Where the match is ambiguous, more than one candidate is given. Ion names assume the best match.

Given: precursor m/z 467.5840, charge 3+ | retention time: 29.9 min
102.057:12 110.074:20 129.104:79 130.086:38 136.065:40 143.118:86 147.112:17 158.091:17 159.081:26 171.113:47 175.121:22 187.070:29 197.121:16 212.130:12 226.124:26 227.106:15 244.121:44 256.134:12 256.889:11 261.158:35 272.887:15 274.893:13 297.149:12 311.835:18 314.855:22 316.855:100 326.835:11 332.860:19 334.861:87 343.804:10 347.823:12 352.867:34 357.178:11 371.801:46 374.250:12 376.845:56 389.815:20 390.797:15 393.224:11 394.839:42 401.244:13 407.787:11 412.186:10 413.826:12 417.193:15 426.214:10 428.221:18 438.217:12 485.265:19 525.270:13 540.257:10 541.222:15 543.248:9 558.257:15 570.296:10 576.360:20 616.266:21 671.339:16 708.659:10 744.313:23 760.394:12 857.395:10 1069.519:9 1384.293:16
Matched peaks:
129.104	y1-H2O
130.086	y1-NH3
143.118	a2
147.112	y1
171.113	b2
261.158	y2
485.265	y4-NH3
671.339	y6-NH3
Best hit: GLLGEDKADQINK
Certainty: very likely, 90%
Theoretical neutral mass: 1399.7307 Da
Precursor mass error: -0.4 ppm
Intensity explained: 23%
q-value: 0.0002
Protein: Uncharacterized protein (Cgl0969, Q8NRS6)
Species: Corynebacterium glutamicum
Precursor neutral mass: 1399.730 Da

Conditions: The origin of the sample is Corynebacterium glutamicum ATCC 13032. Sample details: strain: ATCC 13032; genotype: wild type; material: cells; medium: glucose minimal medium; time: late exponential phase; treatment: regular iron; dose: 36 µM iron. Proteins were proteolysed with trypsin. The data come from TripleTOF 6600.